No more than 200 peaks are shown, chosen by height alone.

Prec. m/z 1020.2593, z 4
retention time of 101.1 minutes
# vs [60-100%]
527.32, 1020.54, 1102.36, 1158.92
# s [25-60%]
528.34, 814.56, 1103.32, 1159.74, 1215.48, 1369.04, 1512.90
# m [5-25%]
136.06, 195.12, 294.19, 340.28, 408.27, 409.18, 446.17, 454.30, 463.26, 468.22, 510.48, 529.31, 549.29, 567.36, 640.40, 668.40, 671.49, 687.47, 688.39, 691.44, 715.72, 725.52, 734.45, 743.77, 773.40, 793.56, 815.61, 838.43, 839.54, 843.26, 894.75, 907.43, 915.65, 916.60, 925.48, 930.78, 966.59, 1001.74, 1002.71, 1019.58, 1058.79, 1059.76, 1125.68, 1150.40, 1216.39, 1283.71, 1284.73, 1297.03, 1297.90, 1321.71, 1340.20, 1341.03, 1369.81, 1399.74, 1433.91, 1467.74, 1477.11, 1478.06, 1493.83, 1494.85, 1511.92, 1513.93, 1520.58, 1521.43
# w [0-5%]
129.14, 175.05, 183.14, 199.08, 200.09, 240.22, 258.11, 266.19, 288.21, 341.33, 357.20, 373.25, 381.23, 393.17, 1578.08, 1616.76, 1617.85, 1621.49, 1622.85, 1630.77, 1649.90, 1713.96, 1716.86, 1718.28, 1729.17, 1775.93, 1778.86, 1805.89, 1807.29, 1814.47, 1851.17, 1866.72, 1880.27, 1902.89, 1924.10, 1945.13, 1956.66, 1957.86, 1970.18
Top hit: GHADSVTGLSLSSEGSYLLSNAMDN(deam)TVRVWDVRPFAPK - 0.40 / GHADSVTGLSLSSEGSYLLSNAMDNTVRVWDVRPFAPK as its M+1 isotope - 0.30 / GHADSVTGLSLSSEGSYLLSN(deam)AMDNTVRVWDVRPFAPK - 0.05
Observed mass: 4077.008 Da
Ions assigned for the first candidate: y1-18 (129.14) | imm(Y) (136.06) | b2 (195.12) | b3 (266.19) | b4 (381.23) | b10^2 (463.26) | b5 (468.22) | b6-18 (549.29) | b6 (567.36) | a7 (640.40) | b7 (668.40) | b14^2 (671.49) | b8 (725.52) | y20^3 (773.40) | y7 (814.56) | b9 (838.43) | b9 iso1 (839.54) | b10-18 or y24-18^3 (907.43) | b10 (925.48) | y16^2 (966.59) | y19^2 (1102.36) | b12 (1125.68) | y20^2 (1158.92) | y21^2 (1215.48) | y22^2 (1297.03) | y23^2 or y37^3 (1341.03) | y24^2 (1369.04) | y25^2 (1433.91) | b16-18 (1467.74) | y26^2 (1477.11) | y27-18^2 (1511.92) | y27^2 (1520.58)

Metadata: Sample: Homo sapiens. Cleavage enzyme: trypsin. Fragmentation: HCD; instrument: Orbitrap Fusion. Fragment m/z values are accurate only to about 0.5.